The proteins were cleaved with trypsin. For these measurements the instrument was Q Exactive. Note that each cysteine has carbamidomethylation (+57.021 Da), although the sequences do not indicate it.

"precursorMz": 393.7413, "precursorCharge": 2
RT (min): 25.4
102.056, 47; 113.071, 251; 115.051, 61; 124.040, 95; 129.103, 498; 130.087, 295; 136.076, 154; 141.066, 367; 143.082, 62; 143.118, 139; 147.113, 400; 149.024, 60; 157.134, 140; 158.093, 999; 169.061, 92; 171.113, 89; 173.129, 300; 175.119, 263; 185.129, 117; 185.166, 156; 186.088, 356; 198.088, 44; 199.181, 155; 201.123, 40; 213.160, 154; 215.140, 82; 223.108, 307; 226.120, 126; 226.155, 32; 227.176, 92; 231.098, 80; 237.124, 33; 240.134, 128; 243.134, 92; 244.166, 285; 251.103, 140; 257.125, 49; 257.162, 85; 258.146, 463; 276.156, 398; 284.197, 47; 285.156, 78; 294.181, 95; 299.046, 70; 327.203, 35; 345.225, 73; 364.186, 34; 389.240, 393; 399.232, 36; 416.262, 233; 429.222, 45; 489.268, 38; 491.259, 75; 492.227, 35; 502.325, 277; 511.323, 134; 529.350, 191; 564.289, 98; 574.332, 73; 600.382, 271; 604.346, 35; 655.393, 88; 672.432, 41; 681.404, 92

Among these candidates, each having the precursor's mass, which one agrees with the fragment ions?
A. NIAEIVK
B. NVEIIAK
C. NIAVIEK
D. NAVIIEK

D, peptide NAVIIEK.

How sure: 0.99
Explained peaks:
immonium E 102.056
y1-H2O 129.103
y1-NH3 130.087
y1 147.113
a2 158.093
b2-NH3 169.061
b2 186.088
a3 257.162
y2-H2O 258.146
y2 276.156
AVI internal 284.197
b3 285.156
y3 389.240
y4 502.325
b5 511.323
y6 672.432